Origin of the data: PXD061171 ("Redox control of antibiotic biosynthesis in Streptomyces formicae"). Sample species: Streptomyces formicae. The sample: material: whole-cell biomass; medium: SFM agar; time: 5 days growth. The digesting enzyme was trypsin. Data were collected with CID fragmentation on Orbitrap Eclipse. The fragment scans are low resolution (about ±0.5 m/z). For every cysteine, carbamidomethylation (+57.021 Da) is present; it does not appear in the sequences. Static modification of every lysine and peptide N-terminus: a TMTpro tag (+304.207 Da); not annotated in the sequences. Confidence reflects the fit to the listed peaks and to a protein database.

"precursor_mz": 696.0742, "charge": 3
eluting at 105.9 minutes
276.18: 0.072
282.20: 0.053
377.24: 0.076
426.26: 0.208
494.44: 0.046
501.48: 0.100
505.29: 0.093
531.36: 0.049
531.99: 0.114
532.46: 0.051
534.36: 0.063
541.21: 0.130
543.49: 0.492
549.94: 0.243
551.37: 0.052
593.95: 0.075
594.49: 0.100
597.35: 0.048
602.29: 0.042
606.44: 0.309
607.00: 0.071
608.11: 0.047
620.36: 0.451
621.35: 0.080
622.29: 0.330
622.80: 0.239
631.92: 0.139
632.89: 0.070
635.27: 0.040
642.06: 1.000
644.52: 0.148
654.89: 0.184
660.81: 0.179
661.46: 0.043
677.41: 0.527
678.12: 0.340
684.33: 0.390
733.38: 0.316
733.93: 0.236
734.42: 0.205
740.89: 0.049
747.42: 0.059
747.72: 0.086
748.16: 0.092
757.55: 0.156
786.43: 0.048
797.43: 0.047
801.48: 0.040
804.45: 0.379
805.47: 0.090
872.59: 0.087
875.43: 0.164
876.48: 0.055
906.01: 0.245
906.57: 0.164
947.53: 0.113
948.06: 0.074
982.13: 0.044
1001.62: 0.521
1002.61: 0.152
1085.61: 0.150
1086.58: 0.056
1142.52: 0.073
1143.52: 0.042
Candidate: LLLLDEPLAALDQTTR [99%]
Modifications: only the fixed ones | Elemental formula: C87[13C]7H161N21[15N]2O29 | Calculated mass: 2085.2006 Da | Matched intensity: 63% | Cleavages seen: 13 of 15 | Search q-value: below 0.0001 | Measured neutral mass: 2085.201 Da | Residues whose order the peaks leave open: L1-L2, T15-R16
Identified fragments: y_2 at 276.18, y_3 at 377.24, b_6++ at 501.48, y_4 at 505.29, b_2 at 531.36, y_10-H2O++ at 534.36, y_10++ at 543.49, b_7++ at 549.94, b_8-H2O++ at 597.35, y_5-H2O at 602.29, b_8++ at 606.44, y_5 at 620.36, y_5 isotope at 621.35, b_9++ at 642.06, b_3 at 644.52, b_10++ at 677.41, y_6 at 733.38, b_11++ at 733.93, b_4 at 757.55, y_7-H2O at 786.43, y_7 at 804.45, y_7 isotope at 805.47, b_5 at 872.59, y_8 at 875.43, y_8 isotope at 876.48, b_14++ at 906.01, b_15-H2O++ at 947.53, b_6 at 1001.62, b_6 isotope at 1002.61, y_10 at 1085.61, y_10 isotope at 1086.58